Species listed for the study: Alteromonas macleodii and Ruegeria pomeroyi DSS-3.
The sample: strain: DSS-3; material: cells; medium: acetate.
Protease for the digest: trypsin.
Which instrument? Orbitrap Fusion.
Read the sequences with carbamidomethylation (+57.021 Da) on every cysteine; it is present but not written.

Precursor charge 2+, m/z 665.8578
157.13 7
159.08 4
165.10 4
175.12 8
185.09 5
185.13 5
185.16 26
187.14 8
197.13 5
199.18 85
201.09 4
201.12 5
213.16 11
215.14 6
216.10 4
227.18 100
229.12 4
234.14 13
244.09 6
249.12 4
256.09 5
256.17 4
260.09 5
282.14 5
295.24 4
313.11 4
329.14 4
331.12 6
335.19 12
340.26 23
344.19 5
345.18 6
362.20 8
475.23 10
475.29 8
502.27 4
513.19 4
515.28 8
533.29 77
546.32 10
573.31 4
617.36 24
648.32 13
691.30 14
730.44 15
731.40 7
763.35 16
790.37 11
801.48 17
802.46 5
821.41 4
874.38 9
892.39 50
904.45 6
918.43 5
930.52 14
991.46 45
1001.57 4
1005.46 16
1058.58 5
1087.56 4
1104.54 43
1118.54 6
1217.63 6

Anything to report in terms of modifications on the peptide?
None.

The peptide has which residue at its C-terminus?
Residue: lysine (K).

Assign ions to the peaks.
227.18 (b2); 199.18 (a2); 533.29 (y5); 892.39 (y8); 991.46 (y9); 1104.54 (y10); 185.16 (internal-LV-CO); 340.26 (b3); 763.35 (y7); 234.14 (y2); 648.32 (y6); 335.19 (y3); 213.16 (internal-LV); 874.38 (y8-H2O); 515.28 (y5-H2O); 1217.63 (y11); 201.12 (internal-VE-CO); 229.12 (internal-VE)

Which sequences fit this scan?
ILLVEDDPTTSK (firm, 99%)
Further peaks fit a co-eluting peptide: ASDGAEAIAALQSK (2+), giving 159.08 (b2); 331.12 (b4); 362.20 (y3); 475.29 (y4); 546.32 (y5); 617.36 (y6); 730.44 (y7); 801.48 (y8); 930.52 (y9); 1001.57 (y10); 1058.58 (y11)